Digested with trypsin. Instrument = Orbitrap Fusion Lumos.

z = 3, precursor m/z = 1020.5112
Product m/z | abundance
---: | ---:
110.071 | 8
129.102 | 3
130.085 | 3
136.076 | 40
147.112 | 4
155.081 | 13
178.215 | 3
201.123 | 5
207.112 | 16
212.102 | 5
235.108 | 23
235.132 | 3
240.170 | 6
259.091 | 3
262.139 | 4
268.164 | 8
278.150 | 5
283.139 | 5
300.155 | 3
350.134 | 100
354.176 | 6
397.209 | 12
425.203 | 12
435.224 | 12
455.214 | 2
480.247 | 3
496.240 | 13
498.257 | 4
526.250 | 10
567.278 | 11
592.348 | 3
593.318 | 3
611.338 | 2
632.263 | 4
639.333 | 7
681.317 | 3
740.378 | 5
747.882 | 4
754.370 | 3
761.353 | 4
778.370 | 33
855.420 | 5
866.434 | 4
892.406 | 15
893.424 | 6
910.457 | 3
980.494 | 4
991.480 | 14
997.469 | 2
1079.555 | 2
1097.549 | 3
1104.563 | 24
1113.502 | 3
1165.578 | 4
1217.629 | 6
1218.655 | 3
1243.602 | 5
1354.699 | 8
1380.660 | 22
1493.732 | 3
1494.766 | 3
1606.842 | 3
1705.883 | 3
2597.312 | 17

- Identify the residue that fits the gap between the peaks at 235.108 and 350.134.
  Observed difference: 115.026. Matching residue: aspartate (D). Residue mass: 115.027.

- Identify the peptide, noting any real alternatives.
  #1 YADLPGIEELTSTSVEHIIVNPNAAYDK, probability 99%

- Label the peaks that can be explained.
  350.134 is b3 | 136.076 is imm(Y) | 778.370 is y7 | 1104.563 is y10 | 235.108 is b2 | 2597.312 is y24 | 207.112 is a2 | 892.406 is y8 | 991.480 is y9 | 496.240 is y4 | 155.081 is internal-PG | 425.203 is y3 | 397.209 is internal-ADLP | 567.278 is y5 | 526.250 is internal-PGIEE | 110.071 is imm(H) | 268.164 is internal-LPG | 1354.699 is y12 | 639.333 is internal-PGIEEL | 1217.629 is y11 | 354.176 is internal-PNAA | 283.139 is internal-PNA | 212.102 is internal-NP | 262.139 is y2 | 1165.578 is y21++ | 632.263 is internal-PNAAYD | 147.112 is y1 | 761.353 is y7-NH3 | 129.102 is y1-H2O | 681.317 is y6 | 300.155 is internal-ADL | 259.091 is internal-EE | 130.085 is y1-NH3

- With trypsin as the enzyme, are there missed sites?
  No site was missed.

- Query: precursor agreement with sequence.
  The calculated m/z equals 1020.5118; accordingly, the error equals -0.6 ppm.